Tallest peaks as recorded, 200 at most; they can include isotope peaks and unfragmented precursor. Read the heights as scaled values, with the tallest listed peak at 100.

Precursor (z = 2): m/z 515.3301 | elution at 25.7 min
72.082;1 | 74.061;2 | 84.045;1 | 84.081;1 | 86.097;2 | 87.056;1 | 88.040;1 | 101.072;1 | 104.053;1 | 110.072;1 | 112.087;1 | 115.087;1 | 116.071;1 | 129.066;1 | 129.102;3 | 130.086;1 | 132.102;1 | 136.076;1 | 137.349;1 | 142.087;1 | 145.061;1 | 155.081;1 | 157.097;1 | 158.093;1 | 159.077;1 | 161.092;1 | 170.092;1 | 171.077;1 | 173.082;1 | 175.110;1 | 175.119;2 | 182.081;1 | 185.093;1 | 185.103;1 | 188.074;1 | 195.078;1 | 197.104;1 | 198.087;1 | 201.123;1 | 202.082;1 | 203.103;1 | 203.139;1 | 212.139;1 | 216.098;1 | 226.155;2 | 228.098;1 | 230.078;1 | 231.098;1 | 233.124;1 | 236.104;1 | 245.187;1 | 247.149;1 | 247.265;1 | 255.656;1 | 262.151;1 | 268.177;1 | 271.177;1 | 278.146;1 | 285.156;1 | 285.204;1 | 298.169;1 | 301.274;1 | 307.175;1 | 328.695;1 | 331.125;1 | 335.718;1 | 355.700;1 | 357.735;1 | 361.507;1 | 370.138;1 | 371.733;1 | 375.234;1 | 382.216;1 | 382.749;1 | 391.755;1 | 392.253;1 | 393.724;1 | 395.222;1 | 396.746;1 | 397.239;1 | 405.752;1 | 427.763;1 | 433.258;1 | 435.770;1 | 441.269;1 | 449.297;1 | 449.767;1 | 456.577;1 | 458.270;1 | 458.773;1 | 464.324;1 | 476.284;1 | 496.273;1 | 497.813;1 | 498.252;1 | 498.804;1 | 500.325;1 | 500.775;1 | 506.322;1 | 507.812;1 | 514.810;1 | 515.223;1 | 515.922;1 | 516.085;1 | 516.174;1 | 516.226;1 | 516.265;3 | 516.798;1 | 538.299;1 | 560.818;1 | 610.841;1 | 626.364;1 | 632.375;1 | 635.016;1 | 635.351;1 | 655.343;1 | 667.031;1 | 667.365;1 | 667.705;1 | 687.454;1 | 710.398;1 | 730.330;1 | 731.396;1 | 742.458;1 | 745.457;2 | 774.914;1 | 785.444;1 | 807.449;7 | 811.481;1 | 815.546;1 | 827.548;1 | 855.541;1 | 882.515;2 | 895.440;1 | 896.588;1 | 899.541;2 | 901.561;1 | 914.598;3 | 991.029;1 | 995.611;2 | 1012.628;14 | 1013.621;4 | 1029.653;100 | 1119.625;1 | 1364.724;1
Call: KRLASSVLR - likely; or KRLKESLR - long shot
The evidence is split between these peptides.
Peaks accounted for, taking the likeliest candidate:
* 1029.653 = precursor
* 175.119 = y_1
* 86.097 = imm(L/I)
* 745.457 = y_7
* 901.561 = y_8
* 855.541 = b_8
* 84.081 = imm(K-17)
* 506.322 = precursor-18^2
* 827.548 = a_8
* 742.458 = b_7
* 626.364 = b_6-17
* 268.177 = b_2-17
* 285.204 = b_2
* 632.375 = y_6
* 72.082 = imm(V)
* 371.733 = b_7^2
* 112.087 = imm(R-17)
* 271.177 = y_2-17
* 158.093 = y_1-17

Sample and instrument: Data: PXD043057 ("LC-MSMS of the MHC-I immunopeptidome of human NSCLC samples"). The sample is from Homo sapiens. Conditions of this sample: material: lung tumor tissue; clinical group: non-small cell lung carcinoma; extract: MHC class I immunoprecipitation (W6/32), eluted peptides. Which protease was used? None; the peptides were measured undigested. Tandem mass spectra were obtained on orbitrap.